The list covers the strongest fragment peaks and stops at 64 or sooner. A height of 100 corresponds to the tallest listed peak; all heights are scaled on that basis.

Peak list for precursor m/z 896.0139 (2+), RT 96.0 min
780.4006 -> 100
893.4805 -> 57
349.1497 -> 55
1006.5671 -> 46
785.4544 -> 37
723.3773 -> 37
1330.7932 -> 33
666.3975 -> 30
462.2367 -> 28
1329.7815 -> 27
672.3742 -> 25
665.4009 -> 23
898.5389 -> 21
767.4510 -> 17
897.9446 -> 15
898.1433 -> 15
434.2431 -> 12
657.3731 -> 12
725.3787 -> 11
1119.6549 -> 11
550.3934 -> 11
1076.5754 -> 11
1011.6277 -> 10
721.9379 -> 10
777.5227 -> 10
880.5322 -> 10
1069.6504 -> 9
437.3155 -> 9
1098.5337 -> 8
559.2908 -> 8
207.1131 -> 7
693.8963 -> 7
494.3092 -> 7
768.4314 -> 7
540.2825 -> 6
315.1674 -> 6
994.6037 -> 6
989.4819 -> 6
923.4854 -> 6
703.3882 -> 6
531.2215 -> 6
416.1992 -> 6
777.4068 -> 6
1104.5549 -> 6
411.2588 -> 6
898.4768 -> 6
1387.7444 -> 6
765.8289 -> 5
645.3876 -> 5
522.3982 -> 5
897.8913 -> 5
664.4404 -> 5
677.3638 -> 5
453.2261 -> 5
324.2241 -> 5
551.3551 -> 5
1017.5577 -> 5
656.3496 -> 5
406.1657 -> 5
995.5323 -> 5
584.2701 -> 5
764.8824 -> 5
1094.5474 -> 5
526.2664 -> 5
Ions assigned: a2 at 207.1131 | b3 at 349.1497 | internal LPLL at 437.3155 | b4 at 462.2367 | internal PLLLL at 550.3934 | b5 at 559.2908 | y13^2 at 665.4009 | b6 at 672.3742 | y14^2 at 721.9379 | y7 at 723.3773 | b7-H2O at 767.4510 | b7-NH3 at 768.4314 | y8 at 780.4006 | b7 at 785.4544 | b8-H2O at 880.5322 | y9 at 893.4805 | b8 at 898.5389 | b9-NH3 at 994.6037 | y10 at 1006.5671 | b9 at 1011.6277 | y11 at 1119.6549 | y13 at 1329.7815 | y13 iso1 at 1330.7932
Possible sequences:
#1 SFNLPLLLLGGGGYTIR | near certain
Modified residues: none
Formula: C84H135N21O22
Precursor error: +2.3 ppm
Share of listed intensity explained: 66%
Bonds covered: 8 of 16

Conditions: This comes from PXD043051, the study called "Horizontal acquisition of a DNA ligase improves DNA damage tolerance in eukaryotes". organism=Adineta vaga. Sample details: material: whole animal soluble protein extract. Proteins were proteolysed with trypsin. The peptides were measured on timsTOF Pro.